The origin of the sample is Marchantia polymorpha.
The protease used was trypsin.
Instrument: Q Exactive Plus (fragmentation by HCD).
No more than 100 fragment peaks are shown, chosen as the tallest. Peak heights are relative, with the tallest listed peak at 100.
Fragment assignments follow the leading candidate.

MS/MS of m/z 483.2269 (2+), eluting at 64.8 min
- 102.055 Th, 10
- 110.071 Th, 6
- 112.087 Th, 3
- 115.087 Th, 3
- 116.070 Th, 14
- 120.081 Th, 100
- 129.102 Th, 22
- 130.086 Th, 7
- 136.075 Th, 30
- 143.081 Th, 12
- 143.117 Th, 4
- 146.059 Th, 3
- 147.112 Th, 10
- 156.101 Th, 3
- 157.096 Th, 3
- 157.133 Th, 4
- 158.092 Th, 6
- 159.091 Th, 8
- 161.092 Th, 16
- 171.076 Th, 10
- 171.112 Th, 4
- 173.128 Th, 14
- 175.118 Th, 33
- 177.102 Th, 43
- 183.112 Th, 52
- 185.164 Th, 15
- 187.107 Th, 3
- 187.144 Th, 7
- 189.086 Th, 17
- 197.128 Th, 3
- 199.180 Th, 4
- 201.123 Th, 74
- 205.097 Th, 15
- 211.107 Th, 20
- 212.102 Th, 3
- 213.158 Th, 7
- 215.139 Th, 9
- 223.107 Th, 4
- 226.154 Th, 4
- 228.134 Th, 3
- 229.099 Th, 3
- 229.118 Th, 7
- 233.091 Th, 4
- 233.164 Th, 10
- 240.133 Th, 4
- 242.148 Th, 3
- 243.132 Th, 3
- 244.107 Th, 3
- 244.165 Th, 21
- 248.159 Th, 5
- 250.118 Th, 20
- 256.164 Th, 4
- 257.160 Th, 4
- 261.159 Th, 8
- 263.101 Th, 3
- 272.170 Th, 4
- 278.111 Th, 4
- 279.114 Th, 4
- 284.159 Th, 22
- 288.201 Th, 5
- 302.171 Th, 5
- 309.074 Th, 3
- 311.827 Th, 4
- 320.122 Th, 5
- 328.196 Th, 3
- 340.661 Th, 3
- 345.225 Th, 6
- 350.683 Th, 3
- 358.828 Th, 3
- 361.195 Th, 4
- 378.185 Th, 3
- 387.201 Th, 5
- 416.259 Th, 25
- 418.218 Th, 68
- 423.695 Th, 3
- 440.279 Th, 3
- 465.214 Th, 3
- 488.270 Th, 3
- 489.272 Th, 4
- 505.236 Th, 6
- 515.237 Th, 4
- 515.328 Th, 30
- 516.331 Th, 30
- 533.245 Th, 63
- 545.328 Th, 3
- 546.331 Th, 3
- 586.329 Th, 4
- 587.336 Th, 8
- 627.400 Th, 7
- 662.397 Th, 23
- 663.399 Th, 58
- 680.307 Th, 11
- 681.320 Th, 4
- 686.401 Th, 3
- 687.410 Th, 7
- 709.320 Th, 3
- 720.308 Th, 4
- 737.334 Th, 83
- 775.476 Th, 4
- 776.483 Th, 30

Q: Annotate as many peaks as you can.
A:
- immonium F, 120.081
- y6, 737.334
- a2, 201.123
- y3, 418.218
- y4, 533.245
- y1, 175.118
- b2-H2O, 211.107
- y5, 680.307
- a1, 102.055
- immonium W, 159.091
- b2, 229.118
- y1-NH3, 158.092
- internal GFD, 320.122
- y4-H2O, 515.237
- y2, 361.195
- y6-NH3, 720.308
- immonium R-NH3, 112.087
- y5^2, 340.661

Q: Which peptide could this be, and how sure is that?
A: EVGFDGWR
Certainty: 99%

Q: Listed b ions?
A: b2.